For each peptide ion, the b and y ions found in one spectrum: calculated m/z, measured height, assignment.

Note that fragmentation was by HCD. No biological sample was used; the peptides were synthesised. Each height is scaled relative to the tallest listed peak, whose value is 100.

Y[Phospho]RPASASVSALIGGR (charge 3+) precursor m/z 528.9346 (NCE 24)
175.119 3.0 <y1>
232.140 9.0 <y2>
258.169 8.0 <y5++>
289.162 71.0 <y3>
337.203 7.0 <y7++>
386.737 3.0 <y8++>
400.138 2.0 <b2>
402.246 92.0 <y4>
407.168 21.0 <b7++>
456.702 12.0 <b8++>
500.218 30.0 <b9++>
515.330 83.0 <y5>
535.737 19.0 <b10++>
568.228 2.0 <b4>
586.367 44.0 <y6>
592.279 25.0 <b11++>
648.821 3.0 <b12++>
655.260 3.0 <b5>
673.399 100.0 <y7>
726.297 16.0 <b6>
772.468 10.0 <y8>
813.329 36.0 <b7>
859.500 2.0 <y9>
912.398 17.0 <b8>
999.430 2.0 <b9>
1070.467 22.0 <b10>
1183.551 14.0 <b11>

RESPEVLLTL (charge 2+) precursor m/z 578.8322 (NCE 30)
132.102 7.0 <y1>
233.150 54.0 <y2>
346.234 5.0 <y3>
349.677 11.0 <b6++>
373.183 1.0 <b3>
406.219 22.0 <b7++>
462.761 7.0 <b8++>
513.285 22.0 <b9++>
599.278 18.0 <b5>
698.347 69.0 <b6>
811.431 100.0 <b7>
924.515 76.0 <b8>
1025.563 7.0 <b9>

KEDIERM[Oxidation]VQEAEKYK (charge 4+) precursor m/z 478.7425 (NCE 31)
147.113 93.9 <y1>
219.639 9.1 <y3++>
258.145 21.2 <b2>
308.153 6.1 <b5++>
310.176 51.5 <y2>
319.679 45.5 <y5++>
373.172 18.2 <b3>
384.200 6.1 <y6++>
386.203 12.1 <b6++>
438.271 39.4 <y3>
459.721 30.3 <b7++>
486.256 12.1 <b4>
509.255 100.0 <b8++>
513.933 9.1 <y12+++>
567.314 84.8 <y4>
573.285 57.5 <b9++>
589.286 30.3 <b14+++>
595.289 42.4 <y14+++>
637.806 36.4 <b10++>
638.351 81.8 <y5>
649.332 12.1 <y10++>
713.853 9.1 <y11++>
767.393 45.5 <y6>
770.395 6.1 <y12++>
771.400 9.1 <b6>
895.452 9.1 <y7>

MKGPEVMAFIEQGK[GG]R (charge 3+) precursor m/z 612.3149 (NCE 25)
175.119 7.0 <y1>
260.143 13.0 <b2>
301.672 6.0 <y4++>
317.164 1.0 <b3>
366.193 8.0 <y5++>
387.188 3.0 <b7++>
414.217 2.0 <b4>
417.257 5.0 <y2>
422.735 12.0 <y6++>
474.278 44.0 <y3>
496.241 14.0 <b9++>
531.788 6.0 <y8++>
543.260 2.0 <b5>
552.783 8.0 <b10++>
597.308 6.0 <y9++>
602.337 59.0 <y4>
617.304 8.0 <b11++>
642.328 13.0 <b6>
681.333 2.0 <b12++>
731.379 100.0 <y5>
759.890 8.0 <y12++>
773.368 9.0 <b7>
788.401 49.0 <y13++>
830.913 4.0 <b14++>
852.448 12.0 <y14++>
991.474 64.0 <b9>
1062.569 9.0 <y8>
1104.558 14.0 <b10>
1193.609 3.0 <y9>
1233.601 6.0 <b11>

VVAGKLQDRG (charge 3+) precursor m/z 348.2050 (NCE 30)
199.144 10.0 <b2>
232.140 18.0 <y2>
347.167 11.0 <y3>
358.706 25.0 <y6++>
387.217 33.0 <y7++>
422.735 56.0 <y8++>
472.270 10.0 <y9++>
475.226 60.0 <y4>
588.310 100.0 <y5>
716.405 9.0 <y6>
773.426 23.0 <y7>
844.464 8.0 <y8>

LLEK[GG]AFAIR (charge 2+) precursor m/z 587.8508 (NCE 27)
175.119 20.0 <y1>
227.175 44.0 <b2>
288.203 16.0 <y2>
356.218 13.0 <b3>
359.240 28.0 <y3>
408.734 5.0 <b6++>
410.245 9.0 <y6++>
474.767 57.0 <y7++>
506.309 41.0 <y4>
531.309 60.0 <y8++>
577.346 68.0 <y5>
598.356 19.0 <b4>
669.393 15.0 <b5>
816.461 14.0 <b6>
819.484 49.0 <y6>
887.499 10.0 <b7>
948.526 100.0 <y7>
1000.583 12.0 <b8>
1061.610 11.0 <y8>

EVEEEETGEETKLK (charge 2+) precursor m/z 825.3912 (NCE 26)
147.113 20.0 <y1>
229.118 31.0 <b2>
260.197 22.0 <y2>
358.161 19.0 <b3>
388.292 11.0 <y3>
487.203 16.0 <b4>
489.340 17.0 <y4>
582.293 9.0 <y10++>
616.246 18.0 <b5>
618.382 14.0 <y5>
646.814 22.0 <y11++>
711.336 100.0 <y12++>
745.289 12.0 <b6>
747.425 9.0 <y6>
752.339 2.0 <b13++>
760.870 18.0 <y13++>
804.446 55.0 <y7>
846.336 10.0 <b7>
903.358 2.0 <b8>
905.494 58.0 <y8>
1032.400 5.0 <b9>
1034.536 50.0 <y9>
1161.443 4.0 <b10>
1163.579 43.0 <y10>
1262.491 3.0 <b11>
1292.622 33.0 <y11>
1390.586 3.0 <b12>
1421.664 24.0 <y12>
1503.670 10.0 <b13>

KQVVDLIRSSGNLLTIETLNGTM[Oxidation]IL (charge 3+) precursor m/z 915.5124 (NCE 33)
132.102 9.0 <y1>
245.186 34.0 <y2>
257.161 7.0 <b2>
356.229 11.0 <b3>
392.221 24.0 <y3>
455.298 9.0 <b4>
476.801 3.0 <b8++>
493.269 4.0 <y4>
550.291 4.0 <y5>
570.325 11.0 <b5>
649.365 26.0 <b12++>
664.333 8.0 <y6>
683.409 6.0 <b6>
705.907 67.0 <b13++>
762.449 79.0 <b14++>
777.417 7.0 <y7>
796.493 9.0 <b7>
812.973 100.0 <b15++>
869.515 44.0 <b16++>
934.036 59.0 <b17++>
952.594 4.0 <b8>
984.560 36.0 <b18++>
1041.102 15.0 <b19++>
1098.123 10.0 <b20++>
1126.658 11.0 <b10>
1250.676 6.0 <b23++>
1297.722 5.0 <b12>

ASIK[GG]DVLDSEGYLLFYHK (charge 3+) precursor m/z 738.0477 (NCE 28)
147.113 24.0 <y1>
159.076 18.0 <b2>
284.172 33.0 <y2>
410.739 13.0 <y6++>
447.235 38.0 <y3>
492.271 21.0 <y7++>
514.298 30.0 <b4>
520.782 29.0 <y8++>
585.303 10.0 <y9++>
594.303 86.0 <y4>
615.304 7.0 <b11++>
628.819 24.0 <y10++>
629.325 26.0 <b5>
686.333 24.0 <y11++>
696.836 9.0 <b12++>
707.388 100.0 <y5>
728.394 36.0 <b6>
742.875 24.0 <y12++>
753.378 8.0 <b13++>
792.409 29.0 <y13++>
820.472 77.0 <y6>
841.478 23.0 <b7>
849.922 63.0 <y14++>
956.505 27.0 <b8>
970.991 79.0 <y15++>
983.535 26.0 <y7>
1027.533 21.0 <y16++>
1033.515 11.0 <b17++>
1040.556 86.0 <y8>
1043.537 13.0 <b9>
1169.599 16.0 <y9>
1229.601 23.0 <b11>
1256.631 19.0 <y10>
1371.658 12.0 <y11>
1392.664 13.0 <b12>

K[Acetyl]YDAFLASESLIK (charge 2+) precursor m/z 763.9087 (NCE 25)
147.113 11.0 <y1>
260.197 7.0 <y2>
334.176 48.0 <b2>
373.281 4.0 <y3>
449.203 53.0 <b3>
460.313 11.0 <y4>
520.240 32.0 <b4>
577.772 1.0 <b10++>
589.356 7.0 <y5>
667.309 21.0 <b5>
676.388 36.0 <y6>
747.425 66.0 <y7>
780.393 18.0 <b6>
851.430 11.0 <b7>
860.509 65.0 <y8>
938.462 2.0 <b8>
1007.577 57.0 <y9>
1067.504 2.0 <b9>
1078.614 34.0 <y10>
1154.536 2.0 <b10>
1193.641 100.0 <y11>
1267.620 2.0 <b11>
1356.705 15.0 <y12>
1380.705 4.0 <b12>

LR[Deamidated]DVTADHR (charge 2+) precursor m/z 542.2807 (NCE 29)
175.119 11.0 <y1>
271.176 21.0 <b2>
312.178 100.0 <y2>
386.203 14.0 <b3>
407.196 7.0 <y7++>
427.205 18.0 <y3>
485.272 2.0 <b4>
485.739 5.0 <y8++>
498.242 15.0 <y4>
599.290 44.0 <y5>
698.358 21.0 <y6>
813.385 83.0 <y7>

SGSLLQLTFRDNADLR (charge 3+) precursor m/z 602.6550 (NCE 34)
145.061 11.0 <b2>
175.119 12.0 <y1>
232.093 19.0 <b3>
288.203 100.0 <y2>
345.177 6.0 <b4>
458.261 3.0 <b5>
503.757 3.0 <y8++>
554.281 12.0 <y9++>
588.310 8.0 <y5>
610.823 22.0 <y10++>
666.849 6.0 <b12++>
674.852 45.0 <y11++>
703.337 3.0 <y6>
731.394 52.0 <y12++>
787.936 13.0 <y13++>
831.452 11.0 <y14++>
859.963 4.0 <y15++>